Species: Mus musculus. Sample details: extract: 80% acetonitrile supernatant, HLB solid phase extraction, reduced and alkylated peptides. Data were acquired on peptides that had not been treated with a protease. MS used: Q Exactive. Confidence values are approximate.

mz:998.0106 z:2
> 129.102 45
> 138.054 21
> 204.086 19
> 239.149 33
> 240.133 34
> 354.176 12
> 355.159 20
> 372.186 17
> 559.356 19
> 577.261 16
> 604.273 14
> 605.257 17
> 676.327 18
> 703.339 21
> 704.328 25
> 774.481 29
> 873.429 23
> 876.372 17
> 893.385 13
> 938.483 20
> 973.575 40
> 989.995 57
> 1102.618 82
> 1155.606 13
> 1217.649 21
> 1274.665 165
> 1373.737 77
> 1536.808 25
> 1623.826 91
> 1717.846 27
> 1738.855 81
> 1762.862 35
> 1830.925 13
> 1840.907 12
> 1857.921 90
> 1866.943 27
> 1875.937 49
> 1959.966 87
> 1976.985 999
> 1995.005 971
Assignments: 559.356 = y5, 774.481 = y7 +SK, 973.575 = y9 +AQ, 1102.618 = y10 +E, 1217.649 = y11 +D, 1274.665 = y12 +G, 1373.737 = y13 +V, 1536.808 = y14 +Y, 1623.826 = y15 +S, 1738.855 = y16 +D, 1866.943 = y17 +K, 372.186 = b3 +QKD, 893.385 = b8, 1762.862 = b16, 1875.937 = b17 +L, 938.483 = b17^2, 239.149 = b2-18, 240.133 = b2-17, 354.176 = b3-18, 355.159 = b3-17, 604.273 = b5-18, 605.257 = b5-17, 703.339 = b6-18, 704.328 = b6-17, 876.372 = b8-17, 873.429 = b16-17^2, 1857.921 = b17-18, 1995.005 = p
Putative peptide: QKDSYVGDEAQSKRGILT (prob. 0.99)
Mods: none
Elemental formula: C84H139N25O31
Theoretical neutral mass: 1994.0069 Da
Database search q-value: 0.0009